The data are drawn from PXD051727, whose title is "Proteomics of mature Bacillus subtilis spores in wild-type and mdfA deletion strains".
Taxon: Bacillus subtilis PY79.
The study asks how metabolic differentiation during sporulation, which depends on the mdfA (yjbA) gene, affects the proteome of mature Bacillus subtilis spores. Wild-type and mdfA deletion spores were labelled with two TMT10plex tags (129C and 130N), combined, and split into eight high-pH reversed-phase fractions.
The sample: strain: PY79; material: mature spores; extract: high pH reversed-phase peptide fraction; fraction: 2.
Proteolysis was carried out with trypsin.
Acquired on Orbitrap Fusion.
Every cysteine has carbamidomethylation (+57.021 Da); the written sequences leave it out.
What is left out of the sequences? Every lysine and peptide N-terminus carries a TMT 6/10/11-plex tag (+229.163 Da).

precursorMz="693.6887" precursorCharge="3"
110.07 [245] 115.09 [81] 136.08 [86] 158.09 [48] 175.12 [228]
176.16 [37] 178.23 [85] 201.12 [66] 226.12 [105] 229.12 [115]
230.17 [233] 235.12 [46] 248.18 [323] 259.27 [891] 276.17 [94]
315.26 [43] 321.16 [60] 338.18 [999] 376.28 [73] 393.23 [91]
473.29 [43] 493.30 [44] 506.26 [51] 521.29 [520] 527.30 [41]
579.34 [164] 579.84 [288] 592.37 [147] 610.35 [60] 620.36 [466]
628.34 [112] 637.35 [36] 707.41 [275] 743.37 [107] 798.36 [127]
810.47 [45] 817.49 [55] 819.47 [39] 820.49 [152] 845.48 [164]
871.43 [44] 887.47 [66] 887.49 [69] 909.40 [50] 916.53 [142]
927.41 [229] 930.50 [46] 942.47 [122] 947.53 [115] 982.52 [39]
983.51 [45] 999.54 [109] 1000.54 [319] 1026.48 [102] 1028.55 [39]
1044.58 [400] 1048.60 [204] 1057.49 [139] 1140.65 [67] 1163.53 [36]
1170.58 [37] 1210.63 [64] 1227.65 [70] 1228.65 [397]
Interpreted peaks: 175.12 (y1 +R), 393.23 (b1 +Y), 521.29 (b2 +Q), 620.36 (b3 +V), 845.48 (b5 +PQ), 158.09 (y1-NH3), 527.30 (y4-H2O), 628.34 (y5-CH4SO), 743.37 (y6-CH4SO), 871.43 (y7-CH4SO), 942.47 (y8-CH4SO), 1057.49 (y9-CH4SO), 1170.58 (y10-CH4SO), 493.30 (a2), 592.37 (a3), 136.08 (imm(Y)), 230.17 (intact tag)
Assignment: YQVPQLDAQDM(ox)EQLR
Confidence: long shot
Other possibilities: n/a
Measured neutral mass: 2078.044 Da